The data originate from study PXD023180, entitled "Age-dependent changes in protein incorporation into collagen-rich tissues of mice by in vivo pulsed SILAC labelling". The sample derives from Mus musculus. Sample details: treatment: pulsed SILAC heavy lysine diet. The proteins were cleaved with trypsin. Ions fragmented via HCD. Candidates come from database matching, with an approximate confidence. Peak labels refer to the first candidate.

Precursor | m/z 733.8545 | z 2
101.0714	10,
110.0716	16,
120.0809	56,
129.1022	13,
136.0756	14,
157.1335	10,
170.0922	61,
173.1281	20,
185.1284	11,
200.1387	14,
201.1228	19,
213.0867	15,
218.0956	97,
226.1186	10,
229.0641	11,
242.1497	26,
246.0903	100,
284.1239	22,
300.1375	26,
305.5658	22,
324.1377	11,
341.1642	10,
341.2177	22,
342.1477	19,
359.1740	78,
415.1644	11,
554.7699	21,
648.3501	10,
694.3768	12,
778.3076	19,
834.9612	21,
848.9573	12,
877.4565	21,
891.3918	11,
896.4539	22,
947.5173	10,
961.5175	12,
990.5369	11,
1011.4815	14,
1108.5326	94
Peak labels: y6 at 694.3768, y8 at 896.4539, y9 at 1011.4815, y10 at 1108.5326, y10++ at 554.7699, b2 at 246.0903, b3 at 359.1740, y1-H2O at 129.1022, y2-H2O at 200.1387, y2-NH3 at 201.1228, b2-NH3 at 229.0641, b3-H2O at 341.1642, b3-NH3 at 342.1477, a2 at 218.0956, LA-CO internal at 157.1335, LA internal at 185.1284, PD internal at 213.0867, PDA internal at 284.1239, PDAM internal at 415.1644, immonium F at 120.0809
Proposed peptides:
1) NMLPDAMSFELAK (90%)
Modifications: none; Calculated mass: 1465.6945 Da; Precursor mass error: -0.1 ppm; Explained intensity: 64%; Bond coverage: 5 of 12; From protein: Nebulin (Neb, A0A571BF58); Protein's organism: Mus musculus; Measured neutral mass: 1465.694 Da; Cleavage: one end was not made by the enzyme; Residues the ladder does not order: N1-M2, A6-M7, S8-K13